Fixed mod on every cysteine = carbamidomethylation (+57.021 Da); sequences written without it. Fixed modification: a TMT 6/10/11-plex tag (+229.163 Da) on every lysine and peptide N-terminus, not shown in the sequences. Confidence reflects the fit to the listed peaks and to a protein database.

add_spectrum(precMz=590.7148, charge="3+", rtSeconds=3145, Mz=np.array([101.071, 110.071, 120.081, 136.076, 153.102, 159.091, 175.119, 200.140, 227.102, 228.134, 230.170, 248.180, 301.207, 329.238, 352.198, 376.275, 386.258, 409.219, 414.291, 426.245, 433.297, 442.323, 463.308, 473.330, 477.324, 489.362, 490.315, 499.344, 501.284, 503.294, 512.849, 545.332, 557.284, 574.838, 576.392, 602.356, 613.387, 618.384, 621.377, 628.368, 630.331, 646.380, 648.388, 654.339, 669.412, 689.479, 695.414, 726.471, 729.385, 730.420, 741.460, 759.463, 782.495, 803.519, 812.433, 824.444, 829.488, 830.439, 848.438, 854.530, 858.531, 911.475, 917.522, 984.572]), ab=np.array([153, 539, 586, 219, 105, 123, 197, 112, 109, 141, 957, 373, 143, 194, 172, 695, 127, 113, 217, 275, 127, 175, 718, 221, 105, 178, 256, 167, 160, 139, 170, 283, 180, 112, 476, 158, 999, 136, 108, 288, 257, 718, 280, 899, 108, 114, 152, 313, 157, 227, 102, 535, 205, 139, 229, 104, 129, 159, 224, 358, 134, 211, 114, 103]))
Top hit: VLGNLQLNLLSK (prob. 99%)
Explained intensity: 33% | Backbone bonds with an ion: 11 of 11 | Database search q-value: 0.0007 | Species: Homo sapiens | Neutral mass: 1769.123 Da | Residues the ladder does not order: none
What each peak is:
  376.275 y1 +K
  463.308 y2 +S
  576.392 y3 +L
  689.479 y4 +L
  803.519 y5 +N
  329.238 b1 +V
  442.323 b2 +L
  499.344 b3 +G
  613.387 b4 +N
  726.471 b5 +L
  854.530 b6 +Q
  101.071 immonium Q
  230.170 intact tag

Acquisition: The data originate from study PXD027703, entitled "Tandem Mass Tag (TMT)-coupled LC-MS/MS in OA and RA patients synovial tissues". Taxon: Homo sapiens. Recorded for this sample: run type: fraction series; material: synovial tissue; mixed groups: rheumatoid arthritis pools and osteoarthritis pools; extract: high pH reversed-phase peptide fraction. The digestion used trypsin. Recorded with HCD fragmentation (instrument: Q Exactive).